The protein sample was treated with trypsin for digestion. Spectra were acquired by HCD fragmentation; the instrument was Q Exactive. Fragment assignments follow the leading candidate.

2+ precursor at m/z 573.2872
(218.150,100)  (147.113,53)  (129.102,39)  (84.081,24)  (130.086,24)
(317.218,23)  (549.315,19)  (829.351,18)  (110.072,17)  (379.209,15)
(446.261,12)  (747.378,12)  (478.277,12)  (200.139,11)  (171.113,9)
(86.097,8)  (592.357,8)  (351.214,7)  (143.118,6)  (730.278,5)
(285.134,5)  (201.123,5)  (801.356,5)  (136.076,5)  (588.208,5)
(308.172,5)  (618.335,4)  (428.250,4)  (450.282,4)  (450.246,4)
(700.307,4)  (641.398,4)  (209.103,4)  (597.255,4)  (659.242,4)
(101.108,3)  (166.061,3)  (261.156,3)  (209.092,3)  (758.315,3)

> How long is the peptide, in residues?
It has 11 residues.

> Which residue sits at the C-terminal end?
That is lysine (K).

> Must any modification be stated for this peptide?
Yes, the peptide has trioxidation on C7.

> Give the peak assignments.
147.113 -> y(1) | 218.150 -> y(2) | 317.218 -> y(3) | 446.261 -> y(4) | 597.255 -> y(5) | 171.113 -> b(2) | 379.209 -> b(4) | 478.277 -> b(5) | 549.315 -> b(6) | 700.307 -> b(7) | 829.351 -> b(8) | 129.102 -> y(1)-H2O | 130.086 -> y(1)-NH3 | 200.139 -> y(2)-H2O | 201.123 -> y(2)-NH3 | 428.250 -> y(4)-H2O | 143.118 -> a(2) | 351.214 -> a(4) | 450.282 -> a(5) | 801.356 -> a(8) | 209.103 -> int AH | 308.172 -> int AHV | 84.081 -> K-NH3 immonium | 101.108 -> K immonium | 110.072 -> H immonium

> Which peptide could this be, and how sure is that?
VAAHVAC(+47.98)EVAK (0.90)

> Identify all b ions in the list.
b2, b4, b5, b6, b7 and b8.

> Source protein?
NADP-dependent malic enzyme (Conversion of malate into pyruvate) (ytsJ, F4LVC1, Tepidanaerobacter acetatoxydans), residues 370 to 380.